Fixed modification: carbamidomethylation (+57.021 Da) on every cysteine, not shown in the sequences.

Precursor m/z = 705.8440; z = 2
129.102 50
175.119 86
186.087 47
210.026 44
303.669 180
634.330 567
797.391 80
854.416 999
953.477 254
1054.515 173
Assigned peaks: 854.42 = y7, 634.33 = y5, 953.48 = y8, 1054.52 = y9, 175.12 = y1, 797.39 = y6, 186.09 = b2
First choice: ANGNTVGYPTNFR
P(correct): 99%
Formula: C61H91N19O20; Matched intensity: 89%; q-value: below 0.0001; Precursor neutral mass: 1409.673 Da

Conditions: This one is from Burkholderia sp. H5.7(2011). Sample details: strain: SRS-46; genome: SAMN08567954; material: cells; treatment: uranyl nitrate; dose: 1000 µM uranium; time: 1 day; medium: 4 M medium with 0.04% yeast extract. Digested with trypsin. Instrument | Q Exactive.